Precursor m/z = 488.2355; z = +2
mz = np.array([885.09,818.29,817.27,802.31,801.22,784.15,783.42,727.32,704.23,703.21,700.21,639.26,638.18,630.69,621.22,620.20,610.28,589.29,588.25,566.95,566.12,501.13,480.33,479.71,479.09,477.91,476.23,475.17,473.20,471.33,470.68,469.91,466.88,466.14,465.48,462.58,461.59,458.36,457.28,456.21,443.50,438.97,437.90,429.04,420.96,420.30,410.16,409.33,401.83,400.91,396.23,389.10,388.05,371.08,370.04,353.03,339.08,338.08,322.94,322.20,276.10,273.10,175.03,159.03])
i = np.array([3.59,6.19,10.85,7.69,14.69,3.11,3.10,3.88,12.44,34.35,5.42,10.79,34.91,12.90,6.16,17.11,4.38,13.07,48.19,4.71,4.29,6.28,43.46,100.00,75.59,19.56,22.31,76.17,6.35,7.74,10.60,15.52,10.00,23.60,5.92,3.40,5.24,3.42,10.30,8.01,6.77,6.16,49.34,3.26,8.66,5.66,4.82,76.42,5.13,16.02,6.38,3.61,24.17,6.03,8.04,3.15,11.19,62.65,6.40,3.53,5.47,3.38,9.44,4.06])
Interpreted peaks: [(159.03, "b2"), (175.03, "y1"), (273.10, "b3"), (338.08, "y2"), (370.04, "b4-H2O"), (388.05, "b4"), (389.10, "b4 isotope"), (409.33, "y6 2+"), (437.90, "y7 2+"), (475.17, "y3"), (476.23, "y3 isotope"), (479.09, "prec-H2O 2+"), (501.13, "b5"), (588.25, "y4"), (589.29, "y4 isotope"), (620.20, "b6-H2O"), (638.18, "b6"), (639.26, "b6 isotope"), (703.21, "y5"), (704.23, "y5 isotope"), (784.15, "b7-NH3"), (801.22, "b7"), (802.31, "b7 isotope"), (817.27, "y6"), (818.29, "y6 isotope")]
Suggested sequence: TGNDLHYR (99%)
Molecular formula: C41H62N14O14
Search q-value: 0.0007
Order taken from the database: none

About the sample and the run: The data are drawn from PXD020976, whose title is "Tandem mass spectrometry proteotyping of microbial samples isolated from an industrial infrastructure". The proteins were cleaved with trypsin. Instrument | LTQ Orbitrap. Fragment masses are of low resolution, good to about 0.5 m/z.